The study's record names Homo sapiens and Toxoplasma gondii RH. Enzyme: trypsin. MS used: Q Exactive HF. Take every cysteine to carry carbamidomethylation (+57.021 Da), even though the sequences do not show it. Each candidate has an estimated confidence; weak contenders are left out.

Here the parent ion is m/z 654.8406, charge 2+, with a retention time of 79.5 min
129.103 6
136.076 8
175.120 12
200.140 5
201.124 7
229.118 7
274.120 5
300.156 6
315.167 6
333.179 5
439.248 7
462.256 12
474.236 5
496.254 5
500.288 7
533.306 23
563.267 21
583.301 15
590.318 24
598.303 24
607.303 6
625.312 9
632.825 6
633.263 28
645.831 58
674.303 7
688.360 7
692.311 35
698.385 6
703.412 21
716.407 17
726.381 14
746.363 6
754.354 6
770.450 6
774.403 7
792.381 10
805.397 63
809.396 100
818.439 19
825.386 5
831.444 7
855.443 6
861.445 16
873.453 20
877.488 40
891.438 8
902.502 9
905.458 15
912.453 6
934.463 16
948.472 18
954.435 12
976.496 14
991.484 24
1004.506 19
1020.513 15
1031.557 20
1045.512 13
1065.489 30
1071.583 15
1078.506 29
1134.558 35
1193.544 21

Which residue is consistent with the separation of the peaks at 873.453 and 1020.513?
Taking the difference yields 147.060, in agreement with phenylalanine (F), residue mass 147.068.

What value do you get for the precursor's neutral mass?
First m/z − 1.00728, then × 2: 1307.667 Da.

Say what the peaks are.
m/z 175.120: y1
m/z 500.288: b4
m/z 583.301: y4
m/z 590.318: y9(2+)
m/z 645.831: precursor-18(2+)
m/z 698.385: a6
m/z 726.381: b6
m/z 809.396: y6
m/z 855.443: b7-18
m/z 873.453: b7
m/z 948.472: y7-17
m/z 1020.513: b8
m/z 1134.558: b9

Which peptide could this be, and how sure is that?
ETLRPEFFNR, 0.99
Probably mixed in: LDSWLETEEGK (2+), giving b2 229.118, y3 333.179, y5 563.267, y6 692.311, y7 805.397, y9 1078.506